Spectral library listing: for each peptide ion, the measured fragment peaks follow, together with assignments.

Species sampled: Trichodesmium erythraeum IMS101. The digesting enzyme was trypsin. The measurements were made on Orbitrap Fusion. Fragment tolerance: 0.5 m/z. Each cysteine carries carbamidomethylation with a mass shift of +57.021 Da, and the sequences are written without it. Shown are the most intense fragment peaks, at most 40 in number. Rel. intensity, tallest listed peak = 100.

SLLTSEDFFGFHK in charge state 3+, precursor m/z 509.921
1114.5 (22)
1113.5 (23) "y9"
898.4 (23)
805.4 (24)
803.5 (16)
783.3 (19)
782.4 (21) "y6"
758.3 (19)
730.3 (22)
636.3 (17)
635.3 (24) "y5"
627.2 (47)
620.2 (15)
608.2 (21) "y10 2+"
599.3 (23)
598.9 (26) "y10-H2O 2+"
559.3 (20)
488.2 (31) "y4"
431.3 (19)
430.3 (21)
401.1 (17)
393.2 (16)
371.2 (17)
342.2 (16)
332.1 (16)
323.2 (21)
284.2 (21) "y2"
260.2 (21)
219.1 (28)
201.1 (27) "b2"
191.1 (21)
187.2 (21)
185.2 (26)
173.1 (100) "a2"
171.2 (17)
157.1 (28)
147.1 (21) "y1"
136.2 (24)
130.3 (18)
129.2 (22)
Probability correct: 0.99

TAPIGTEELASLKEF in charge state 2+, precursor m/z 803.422
1224.5 (36) "y11 isotope"
1223.6 (62) "y11"
1065.5 (20) "y9"
1058.5 (34)
993.5 (24)
967.4 (19)
898.4 (17)
880.4 (25)
811.4 (19)
793.4 (19)
783.3 (34)
740.4 (18)
728.4 (20)
717.4 (20) "y13 2+"
712.3 (18)
695.2 (17) "y6 isotope"
694.4 (42) "y6"
670.4 (25) "b7"
642.4 (19) "a7"
634.7 (23)
627.3 (24)
623.3 (23) "y5"
601.3 (19)
599.2 (21)
583.3 (17)
570.2 (17)
530.3 (18)
458.2 (17)
423.2 (59) "y3"
407.2 (17)
351.2 (18)
277.1 (44) "y2-H2O"
270.1 (22) "b3"
268.2 (19)
242.1 (19) "a3"
211.1 (36)
183.1 (100)
173.1 (26) "b2"
145.1 (23) "a2"
129.1 (72)
Probability correct: 0.99